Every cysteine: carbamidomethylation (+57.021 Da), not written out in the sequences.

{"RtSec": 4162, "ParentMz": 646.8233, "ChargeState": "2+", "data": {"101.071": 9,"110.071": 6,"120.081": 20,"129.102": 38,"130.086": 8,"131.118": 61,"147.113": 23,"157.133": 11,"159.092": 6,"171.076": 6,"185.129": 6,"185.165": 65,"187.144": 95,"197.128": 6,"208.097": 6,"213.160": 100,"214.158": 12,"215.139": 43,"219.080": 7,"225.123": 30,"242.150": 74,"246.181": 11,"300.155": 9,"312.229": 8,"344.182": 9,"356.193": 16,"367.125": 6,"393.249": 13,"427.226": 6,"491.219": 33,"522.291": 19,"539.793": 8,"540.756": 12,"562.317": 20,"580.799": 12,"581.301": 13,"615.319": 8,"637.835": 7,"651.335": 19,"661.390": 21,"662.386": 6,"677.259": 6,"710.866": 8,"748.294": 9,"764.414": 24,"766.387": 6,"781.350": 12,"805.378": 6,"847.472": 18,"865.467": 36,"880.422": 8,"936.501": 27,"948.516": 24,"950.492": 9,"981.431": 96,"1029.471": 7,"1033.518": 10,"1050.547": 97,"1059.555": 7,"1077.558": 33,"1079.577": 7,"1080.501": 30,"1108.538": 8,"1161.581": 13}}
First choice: AIDLVDEAGAYR
Confidence in the match: strong
Theoretical neutral mass: 1291.6408 Da | Mass error: -6.8 ppm | Share of listed intensity explained: 4% | Backbone bonds with an ion: 4 of 11 | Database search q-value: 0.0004 | Observed mass: 1291.632 Da
Ions assigned:
y7 781.35
a2 157.13
b3 300.16
y10 1108.54
y8 880.42
b2 185.13
Probably co-isolated: TLETWVTQSVK (2+), giving y1 147.11, b2 215.14, y2 246.18, b3 344.18, y6 661.39, y7 847.47, y8 948.52, y9 1077.56

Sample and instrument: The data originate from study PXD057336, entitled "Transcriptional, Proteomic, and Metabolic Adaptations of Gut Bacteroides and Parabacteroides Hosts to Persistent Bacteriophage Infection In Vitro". Proteins were digested with trypsin. Mass spectrometer Orbitrap Exploris 480, fragmentation HCD.